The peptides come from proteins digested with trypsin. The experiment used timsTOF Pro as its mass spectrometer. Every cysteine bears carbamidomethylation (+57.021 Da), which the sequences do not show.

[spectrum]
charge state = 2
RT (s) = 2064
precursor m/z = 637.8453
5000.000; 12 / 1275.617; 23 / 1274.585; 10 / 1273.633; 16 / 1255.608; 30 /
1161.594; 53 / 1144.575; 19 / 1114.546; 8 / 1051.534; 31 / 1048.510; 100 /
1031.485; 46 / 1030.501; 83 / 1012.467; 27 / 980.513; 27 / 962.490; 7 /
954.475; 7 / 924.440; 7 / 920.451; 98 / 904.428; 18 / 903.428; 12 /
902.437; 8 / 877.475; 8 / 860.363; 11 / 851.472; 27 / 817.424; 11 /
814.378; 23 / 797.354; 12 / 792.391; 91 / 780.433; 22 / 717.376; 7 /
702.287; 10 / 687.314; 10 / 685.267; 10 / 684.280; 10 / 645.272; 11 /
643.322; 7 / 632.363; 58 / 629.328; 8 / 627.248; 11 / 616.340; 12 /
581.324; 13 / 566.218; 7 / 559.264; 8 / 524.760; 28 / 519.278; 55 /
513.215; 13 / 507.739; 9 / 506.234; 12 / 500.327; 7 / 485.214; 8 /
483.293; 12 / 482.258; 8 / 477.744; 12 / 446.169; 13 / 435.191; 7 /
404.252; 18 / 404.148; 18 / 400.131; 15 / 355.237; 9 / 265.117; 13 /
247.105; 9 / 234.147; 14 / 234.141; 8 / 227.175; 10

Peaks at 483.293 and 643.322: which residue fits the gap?
With a residue mass of 160.031, cysteine (C) with carbamidomethylation matches the gap of 160.029.

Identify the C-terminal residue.
K, that is, lysine.

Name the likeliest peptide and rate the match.
IIQQCIDGISK
P(correct): 99%
Close rivals: none in contention

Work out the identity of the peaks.
227.175: b_2, 234.147: y_2, 355.237: b_3, 404.252: y_4, 446.169: internal-CIDG, 483.293: b_4, 519.278: y_5, 524.760: y_9²⁺, 629.328: precursor-NH3²⁺, 632.363: y_6, 643.322: b_5, 792.391: y_7, 902.437: y_8-H2O, 903.428: y_8-NH3, 920.451: y_8, 1030.501: y_9-H2O, 1031.485: y_9-NH3, 1048.510: y_9, 1144.575: y_10-NH3, 1161.594: y_10

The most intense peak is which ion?
The ion y_9 accounts for m/z 1048.510: the last 9 residues (QQCIDGISK), charge 1+.

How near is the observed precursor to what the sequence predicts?
The theoretical value, m/z 637.8423, yields a relative error of +4.7 ppm.

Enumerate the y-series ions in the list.
y2, y4, y5, y6, y7, y8, y9 and y10.